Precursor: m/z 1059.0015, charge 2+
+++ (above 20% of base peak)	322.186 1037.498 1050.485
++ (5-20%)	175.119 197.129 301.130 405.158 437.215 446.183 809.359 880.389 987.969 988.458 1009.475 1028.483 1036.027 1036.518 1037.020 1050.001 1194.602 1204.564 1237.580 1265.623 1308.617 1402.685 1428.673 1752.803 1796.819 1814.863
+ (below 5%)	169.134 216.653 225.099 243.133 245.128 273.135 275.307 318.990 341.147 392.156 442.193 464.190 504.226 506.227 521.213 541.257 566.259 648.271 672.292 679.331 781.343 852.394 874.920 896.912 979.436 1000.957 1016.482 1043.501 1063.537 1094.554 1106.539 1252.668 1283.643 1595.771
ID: [Carbamyl]-VPENTMHAMQQKLEDFR
Estimated confidence: 0.99
Modified residues: carbamylation on the N-terminus
Protein match: Alpha-actinin-1 (ACTN1, P12814)
Stretches of unproven order: P2-E3, N4-M6, Q10-K12
Assigned peaks: 175.119 (y1); 322.186 (y2); 437.215 (y3); 566.259 (y4); 679.331 (y5); 1063.537 (y8); 1194.602 (y9); 1265.623 (y10); 1402.685 (y11); 874.920 (y14^2); 987.969 (y16^2); 979.436 (y16-NH3^2); 1050.001 (p-H2O^2); 1050.485 (p-NH3^2); 341.147 (PEN internal); 442.193 (PENT internal)

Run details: organism=Homo sapiens. Sample details: strain: LoVo. Digestion was done with trypsin. The fragments were produced by HCD.